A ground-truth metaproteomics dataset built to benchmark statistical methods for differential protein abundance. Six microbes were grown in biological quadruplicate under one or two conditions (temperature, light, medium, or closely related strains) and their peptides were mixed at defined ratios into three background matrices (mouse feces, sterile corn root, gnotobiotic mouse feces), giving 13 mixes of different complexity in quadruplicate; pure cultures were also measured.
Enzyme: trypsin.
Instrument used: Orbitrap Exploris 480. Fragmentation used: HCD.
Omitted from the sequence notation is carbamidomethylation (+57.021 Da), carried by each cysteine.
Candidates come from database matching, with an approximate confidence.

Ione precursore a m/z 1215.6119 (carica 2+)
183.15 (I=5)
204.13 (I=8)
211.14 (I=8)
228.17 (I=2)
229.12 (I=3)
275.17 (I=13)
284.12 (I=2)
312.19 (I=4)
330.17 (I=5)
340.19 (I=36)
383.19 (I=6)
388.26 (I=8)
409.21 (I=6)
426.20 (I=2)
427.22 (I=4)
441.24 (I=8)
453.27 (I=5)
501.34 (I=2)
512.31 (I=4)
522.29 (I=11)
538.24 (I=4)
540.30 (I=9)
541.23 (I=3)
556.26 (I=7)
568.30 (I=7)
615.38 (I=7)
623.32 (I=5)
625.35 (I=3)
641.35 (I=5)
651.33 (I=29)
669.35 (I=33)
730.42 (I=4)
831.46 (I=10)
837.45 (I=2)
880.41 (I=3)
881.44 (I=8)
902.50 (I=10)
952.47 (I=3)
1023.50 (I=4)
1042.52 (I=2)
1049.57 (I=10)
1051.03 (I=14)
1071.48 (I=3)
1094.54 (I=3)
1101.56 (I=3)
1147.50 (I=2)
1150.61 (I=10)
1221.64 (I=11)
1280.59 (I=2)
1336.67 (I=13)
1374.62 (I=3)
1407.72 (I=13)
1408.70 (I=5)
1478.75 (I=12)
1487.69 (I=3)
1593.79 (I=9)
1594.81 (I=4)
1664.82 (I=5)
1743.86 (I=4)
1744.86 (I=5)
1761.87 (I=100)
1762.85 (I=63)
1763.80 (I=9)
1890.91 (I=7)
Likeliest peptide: LDTPLEPADAADATFATDNLLAGK (very strong, 99%)
Calculated mass: 2429.1962 Da | Mass error: +5.4 ppm | Intensity explained: 78% | Cleavages seen: 21 of 23 | Termini: one end was not made by the enzyme | Stretches of unproven order: L1-D2, G23-K24
Ion assignments:
* 204.13 = y(2)
* 275.17 = y(3)
* 388.26 = y(4)
* 501.34 = y(5)
* 615.38 = y(6)
* 730.42 = y(7)
* 831.46 = y(8)
* 902.50 = y(9)
* 1049.57 = y(10)
* 1150.61 = y(11)
* 1221.64 = y(12)
* 1336.67 = y(13)
* 1407.72 = y(14)
* 1478.75 = y(15)
* 1593.79 = y(16)
* 1664.82 = y(17)
* 1761.87 = y(18)
* 881.44 = y(18)++
* 1890.91 = y(19)
* 1051.03 = y(21)++
* 1101.56 = y(22)++
* 229.12 = b(2)
* 330.17 = b(3)
* 427.22 = b(4)
* 540.30 = b(5)
* 669.35 = b(6)
* 837.45 = b(8)
* 952.47 = b(9)
* 1023.50 = b(10)
* 1094.54 = b(11)
* 1280.59 = b(13)
* 1743.86 = y(18)-H2O
* 1744.86 = y(18)-NH3
* 1042.52 = y(21)-NH3++
* 409.21 = b(4)-H2O
* 522.29 = b(5)-H2O
* 651.33 = b(6)-H2O
* 512.31 = a(5)
* 641.35 = a(6)
* 183.15 = internal PL-CO
* 211.14 = internal PL
* 284.12 = internal PAD
* 312.19 = internal TPL
* 340.19 = internal PLE
* 426.20 = internal PADAA
* 441.24 = internal TPLE
* 541.23 = internal PADAAD